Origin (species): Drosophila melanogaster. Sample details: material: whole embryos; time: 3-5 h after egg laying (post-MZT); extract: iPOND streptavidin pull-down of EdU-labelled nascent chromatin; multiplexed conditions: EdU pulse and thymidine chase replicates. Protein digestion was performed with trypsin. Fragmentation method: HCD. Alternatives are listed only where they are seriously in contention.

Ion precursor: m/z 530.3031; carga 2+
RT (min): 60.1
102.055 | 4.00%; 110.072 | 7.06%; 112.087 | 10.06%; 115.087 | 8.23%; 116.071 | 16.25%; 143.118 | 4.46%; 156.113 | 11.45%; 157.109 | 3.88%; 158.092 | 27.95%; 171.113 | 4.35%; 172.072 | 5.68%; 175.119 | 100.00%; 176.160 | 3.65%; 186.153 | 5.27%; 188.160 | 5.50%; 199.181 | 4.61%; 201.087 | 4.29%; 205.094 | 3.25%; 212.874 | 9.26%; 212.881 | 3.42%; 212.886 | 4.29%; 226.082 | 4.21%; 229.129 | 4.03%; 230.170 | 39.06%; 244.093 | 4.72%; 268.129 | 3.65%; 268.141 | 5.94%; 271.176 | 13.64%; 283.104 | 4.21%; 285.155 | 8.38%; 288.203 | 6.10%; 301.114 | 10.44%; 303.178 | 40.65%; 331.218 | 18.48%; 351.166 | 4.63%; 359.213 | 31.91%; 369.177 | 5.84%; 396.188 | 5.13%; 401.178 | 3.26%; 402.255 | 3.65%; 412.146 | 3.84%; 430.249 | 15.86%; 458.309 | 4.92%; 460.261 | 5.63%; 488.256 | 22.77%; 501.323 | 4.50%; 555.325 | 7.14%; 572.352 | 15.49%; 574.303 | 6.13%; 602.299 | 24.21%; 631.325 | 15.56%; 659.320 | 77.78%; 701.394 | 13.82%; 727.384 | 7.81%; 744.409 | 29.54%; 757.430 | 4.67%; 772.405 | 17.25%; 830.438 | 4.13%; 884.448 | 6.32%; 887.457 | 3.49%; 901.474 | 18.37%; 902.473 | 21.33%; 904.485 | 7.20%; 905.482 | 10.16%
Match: (tmt)-EENGLIR (0.99)
Modified residues: a TMT 6/10/11-plex tag on the N-terminus | Precursor error: -0.6 ppm | Matched intensity: 67% | Bond coverage: 6 of 6 | Neutral mass: 1058.592 Da
Annotated peaks:
102.055 | 4.00% <imm(E)>; 110.072 | 7.06% <none>; 112.087 | 10.06% <imm(R-NH3)>; 115.087 | 8.23% <none>; 116.071 | 16.25% <none>; 143.118 | 4.46% <int GL-CO>; 156.113 | 11.45% <none>; 157.109 | 3.88% <y1-H2O>; 158.092 | 27.95% <y1-NH3>; 171.113 | 4.35% <int GL>; 172.072 | 5.68% <int NG>; 175.119 | 100.00% <y1>; 176.160 | 3.65% <none>; 186.153 | 5.27% <none>; 188.160 | 5.50% <none>; 199.181 | 4.61% <none>; 201.087 | 4.29% <none>; 205.094 | 3.25% <none>; 212.874 | 9.26% <none>; 212.881 | 3.42% <none>; 212.886 | 4.29% <none>; 226.082 | 4.21% <int EN-H2O>; 229.129 | 4.03% <none>; 230.170 | 39.06% <intact tag>; 244.093 | 4.72% <int EN>; 268.129 | 3.65% <none>; 268.141 | 5.94% <none>; 271.176 | 13.64% <y2-NH3>; 283.104 | 4.21% <int ENG-H2O>; 285.155 | 8.38% <int NGL>; 288.203 | 6.10% <y2>; 301.114 | 10.44% <int ENG>; 303.178 | 40.65% <none>; 331.218 | 18.48% <a1>; 351.166 | 4.63% <none>; 359.213 | 31.91% <b1>; 369.177 | 5.84% <none>; 396.188 | 5.13% <none>; 401.178 | 3.26% <none>; 402.255 | 3.65% <none>; 412.146 | 3.84% <none>; 430.249 | 15.86% <none>; 458.309 | 4.92% <y4>; 460.261 | 5.63% <a2>; 488.256 | 22.77% <b2>; 501.323 | 4.50% <none>; 555.325 | 7.14% <y5-NH3>; 572.352 | 15.49% <y5>; 574.303 | 6.13% <a3>; 602.299 | 24.21% <b3>; 631.325 | 15.56% <a4>; 659.320 | 77.78% <b4>; 701.394 | 13.82% <y6>; 727.384 | 7.81% <none>; 744.409 | 29.54% <a5>; 757.430 | 4.67% <none>; 772.405 | 17.25% <b5>; 830.438 | 4.13% <none>; 884.448 | 6.32% <none>; 887.457 | 3.49% <none>; 901.474 | 18.37% <none>; 902.473 | 21.33% <none>; 904.485 | 7.20% <none>; 905.482 | 10.16% <none>